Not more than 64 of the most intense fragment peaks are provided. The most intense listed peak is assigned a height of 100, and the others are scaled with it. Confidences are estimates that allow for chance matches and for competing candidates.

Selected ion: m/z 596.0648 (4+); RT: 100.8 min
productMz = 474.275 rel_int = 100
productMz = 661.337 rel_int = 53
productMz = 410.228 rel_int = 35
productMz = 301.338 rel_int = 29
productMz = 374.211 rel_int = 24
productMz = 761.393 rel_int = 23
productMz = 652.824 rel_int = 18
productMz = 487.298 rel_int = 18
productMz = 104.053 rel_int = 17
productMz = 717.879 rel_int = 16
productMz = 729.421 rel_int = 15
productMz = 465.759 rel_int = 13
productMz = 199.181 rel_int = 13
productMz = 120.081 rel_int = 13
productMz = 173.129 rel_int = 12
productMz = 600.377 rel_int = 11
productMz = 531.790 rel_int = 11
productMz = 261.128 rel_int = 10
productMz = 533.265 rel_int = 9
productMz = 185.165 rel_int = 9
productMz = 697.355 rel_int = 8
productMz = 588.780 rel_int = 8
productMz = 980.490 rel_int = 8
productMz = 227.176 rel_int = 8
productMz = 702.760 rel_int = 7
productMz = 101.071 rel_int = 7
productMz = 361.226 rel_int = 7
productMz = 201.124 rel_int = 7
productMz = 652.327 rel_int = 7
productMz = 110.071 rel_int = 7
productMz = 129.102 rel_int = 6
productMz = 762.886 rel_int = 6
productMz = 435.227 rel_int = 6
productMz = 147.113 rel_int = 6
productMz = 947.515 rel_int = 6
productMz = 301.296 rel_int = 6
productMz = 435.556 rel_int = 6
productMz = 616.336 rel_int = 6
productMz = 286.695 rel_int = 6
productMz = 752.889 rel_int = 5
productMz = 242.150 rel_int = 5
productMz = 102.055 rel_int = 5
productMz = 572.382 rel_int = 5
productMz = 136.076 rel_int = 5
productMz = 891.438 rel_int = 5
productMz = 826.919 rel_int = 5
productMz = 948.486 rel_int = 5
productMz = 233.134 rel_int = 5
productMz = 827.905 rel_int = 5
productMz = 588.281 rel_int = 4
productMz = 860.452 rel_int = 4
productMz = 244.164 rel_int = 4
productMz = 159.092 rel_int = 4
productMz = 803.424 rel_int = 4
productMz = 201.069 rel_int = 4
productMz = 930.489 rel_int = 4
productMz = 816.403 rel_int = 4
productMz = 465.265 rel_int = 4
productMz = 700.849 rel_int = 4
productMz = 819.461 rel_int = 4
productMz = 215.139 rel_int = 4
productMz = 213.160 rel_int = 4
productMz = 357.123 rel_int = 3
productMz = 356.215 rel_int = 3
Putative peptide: LLM(ox)LIEMSLQMDPEYRVRK (99%)
PTMs: oxidation on M3; Formula: C104H177N27O30S3; Bond coverage: 12 of 18; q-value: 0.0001; Source protein: Vesicle-fusing ATPase (Nsf, P46460); Organism: Mus musculus; Observed mass: 2380.230 Da
Assigned peaks: 147.113 = y1 +K, 361.226 = y5(2+), 474.275 = y7(2+) +PE, 531.790 = y8(2+) +D, 661.337 = y10(2+) +QM, 717.879 = y11(2+) +L, 761.393 = y12(2+) +S, 826.919 = y13(2+) +M, 891.438 = y14(2+) +E, 227.176 = b2 +LL, 374.211 = b3 +M(ox), 487.298 = b4 +L, 600.377 = b5 +I, 729.421 = b6 +E, 860.452 = b7 +M, 129.102 = y1-H2O, 465.265 = y7-H2O(2+), 465.759 = y7-NH3(2+), 652.327 = y10-H2O(2+), 652.824 = y10-NH3(2+), 752.889 = y12-NH3(2+), 199.181 = a2, 572.382 = a5, 173.129 = internal-SL-CO, 201.124 = internal-SL, 233.134 = internal-LM(ox)-CO, 242.150 = internal-LQ, 261.128 = internal-LM(ox), 356.215 = internal-LIE, 101.071 = immonium Q, 102.055 = immonium E, 104.053 = immonium M, 136.076 = immonium Y

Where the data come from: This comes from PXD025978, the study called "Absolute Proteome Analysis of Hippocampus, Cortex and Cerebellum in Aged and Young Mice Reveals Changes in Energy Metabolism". The sample was prepared from Mus musculus. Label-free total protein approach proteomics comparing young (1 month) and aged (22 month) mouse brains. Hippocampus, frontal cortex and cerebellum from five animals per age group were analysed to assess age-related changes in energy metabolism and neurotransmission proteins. Conditions of this sample: strain: C57BL/10J; extract: SDS lysate, MED FASP LysC and trypsin digest. Digestion protease: trypsin. MS2 spectra: HCD, acquired on Q Exactive HF.